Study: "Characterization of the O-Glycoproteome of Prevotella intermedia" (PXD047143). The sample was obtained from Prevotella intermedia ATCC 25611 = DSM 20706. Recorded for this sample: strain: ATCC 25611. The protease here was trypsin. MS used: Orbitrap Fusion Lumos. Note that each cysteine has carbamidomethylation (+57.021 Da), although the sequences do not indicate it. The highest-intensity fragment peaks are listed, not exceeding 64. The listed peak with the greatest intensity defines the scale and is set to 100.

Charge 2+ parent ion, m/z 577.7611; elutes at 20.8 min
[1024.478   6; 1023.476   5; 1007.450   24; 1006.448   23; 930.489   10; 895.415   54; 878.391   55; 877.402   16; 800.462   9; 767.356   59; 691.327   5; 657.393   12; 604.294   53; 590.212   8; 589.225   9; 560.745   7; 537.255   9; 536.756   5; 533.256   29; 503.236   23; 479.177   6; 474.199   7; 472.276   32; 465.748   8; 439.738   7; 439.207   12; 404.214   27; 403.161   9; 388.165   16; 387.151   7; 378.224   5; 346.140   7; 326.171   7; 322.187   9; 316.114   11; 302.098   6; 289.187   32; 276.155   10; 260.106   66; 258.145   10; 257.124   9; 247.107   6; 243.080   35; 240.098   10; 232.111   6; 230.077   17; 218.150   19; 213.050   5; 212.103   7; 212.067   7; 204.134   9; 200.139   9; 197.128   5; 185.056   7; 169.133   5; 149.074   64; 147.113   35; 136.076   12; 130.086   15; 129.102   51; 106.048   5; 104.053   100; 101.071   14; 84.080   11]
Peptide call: MQQYAEDAAK 99%
Modified residues: none | Chemical formula: C48H75N13O18S | Calculated monoisotopic mass: 1153.5074 Da | Mass error: +0.2 ppm | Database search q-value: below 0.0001 | Precursor neutral mass: 1153.508 Da | Order taken from the database: none
Interpreted peaks: 84.08 = imm. K-NH3, 101.07 = imm. Q, 104.05 = imm. M, 129.10 = y1-H2O, 130.09 = y1-NH3, 136.08 = imm. Y, 147.11 = y1, 200.14 = y2-H2O, 218.15 = y2, 232.11 = a2, 243.08 = b2-NH3, 257.12 = int(QQ), 260.11 = b2, 289.19 = y3, 316.11 = int(AED), 387.15 = int(AEDA), 388.17 = b3, 404.21 = y4, 439.21 = y8-H2O 2+, 479.18 = int(YAED), 503.24 = y9-H2O 2+, 533.26 = y5, 604.29 = y6, 767.36 = y7, 877.40 = y8-H2O, 878.39 = y8-NH3, 895.42 = y8, 1006.45 = y9-NH3, 1007.45 = y9-NH3 13C, 1023.48 = y9, 1024.48 = y9 13C